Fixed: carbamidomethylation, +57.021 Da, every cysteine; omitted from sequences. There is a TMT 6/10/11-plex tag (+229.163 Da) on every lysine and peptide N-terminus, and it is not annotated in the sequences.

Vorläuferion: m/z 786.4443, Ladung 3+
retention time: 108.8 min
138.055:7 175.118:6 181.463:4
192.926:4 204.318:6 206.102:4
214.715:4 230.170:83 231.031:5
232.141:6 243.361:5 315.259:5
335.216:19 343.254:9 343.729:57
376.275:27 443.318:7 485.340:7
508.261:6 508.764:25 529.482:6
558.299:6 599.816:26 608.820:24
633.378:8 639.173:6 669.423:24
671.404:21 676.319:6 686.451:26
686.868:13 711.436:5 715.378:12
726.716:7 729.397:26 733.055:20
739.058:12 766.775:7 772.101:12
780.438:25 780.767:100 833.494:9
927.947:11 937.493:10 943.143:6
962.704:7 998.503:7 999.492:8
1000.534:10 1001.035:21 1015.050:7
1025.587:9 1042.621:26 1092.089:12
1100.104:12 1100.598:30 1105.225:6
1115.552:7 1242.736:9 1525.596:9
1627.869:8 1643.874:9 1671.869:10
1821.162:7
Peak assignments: y1 +K (376.275), y4 +PGR (686.451), y4++ (343.729), y8 (1042.621), y10 +TV (1242.736), y17++ (1015.050), b2 +VR (485.340), b4 +GE (671.404), b7++ +ESE (508.764), b8++ +V (558.299), b9++ +T (608.820), b11++ +VG (686.868), b12++ +G (715.378), b14 +LE (1671.869), y4-NH3 (669.423), y4-NH3++ (335.216), y8-NH3 (1025.587), b7-H2O (998.503), b7-NH3 (999.492), b9-H2O++ (599.816), a14 (1643.874), prec-H2O+++ (780.438), prec-NH3+++ (780.767), cleaved tag (230.170)
Possible sequences:
1) VRGEESEVTVGGLEPGRK (confident)
Modifications: only the fixed ones
Elemental formula: C95[13C]8H175N27[15N]2O33
Calculated mass: 2356.3116 Da
Error: -0.2 ppm
Cleavages seen: 11 of 17
Taxon: Homo sapiens
Measured neutral mass: 2356.311 Da

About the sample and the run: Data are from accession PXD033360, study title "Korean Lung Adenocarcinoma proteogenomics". Organism of origin: Homo sapiens. Experimental condition: material: lung tissue; clinical group: never-smoker lung adenocarcinoma without EGFR or ALK alteration; extract: tryptic peptides, high-pH reversed-phase fraction, global proteome; fraction: 7. enzyme=trypsin. Fragmentation was carried out by HCD, with Q Exactive as the instrument.